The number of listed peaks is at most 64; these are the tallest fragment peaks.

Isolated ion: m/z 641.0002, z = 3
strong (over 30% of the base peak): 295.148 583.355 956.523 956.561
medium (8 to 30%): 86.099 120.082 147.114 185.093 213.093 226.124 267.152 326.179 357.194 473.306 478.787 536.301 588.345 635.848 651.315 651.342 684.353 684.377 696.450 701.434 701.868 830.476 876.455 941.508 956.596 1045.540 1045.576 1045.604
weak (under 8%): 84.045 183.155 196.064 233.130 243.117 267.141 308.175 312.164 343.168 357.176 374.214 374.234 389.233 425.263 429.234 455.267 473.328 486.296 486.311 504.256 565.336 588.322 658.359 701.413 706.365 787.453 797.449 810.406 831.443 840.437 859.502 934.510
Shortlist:
1) FFLQDPQSQELDVQVK | 0.99
Calculated monoisotopic mass: 1919.9629 Da
Error: +8.3 ppm
Bond coverage: 9 of 15
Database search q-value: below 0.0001
From protein: Extended synaptotagmin-1 (ESYT1, Q9BSJ8)
Residues: 531-546
Organism: Homo sapiens
Neutral mass: 1919.979 Da
Residues the ladder does not order: L3-D5, P6-Q7, S8-Q9, Q14-V15
What each peak is: {"imm. E-H2O": 84.045, "imm. L/I": 86.099, "imm. F": 120.082, "y1": 147.114, "a2": 267.152, "b2": 295.148, "internal LQD": 357.176, "y3": 374.234, "y4": 473.306, "y5": 588.345, "y11 2+": 635.848, "b5": 651.315, "y12-H2O 2+": 684.353, "y6": 701.413, "y7": 830.476, "y8-NH3": 941.508, "y9": 1045.540}

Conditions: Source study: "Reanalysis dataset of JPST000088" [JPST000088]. The sample comes from Homo sapiens. Digested with trypsin. Which instrument? TripleTOF 5600.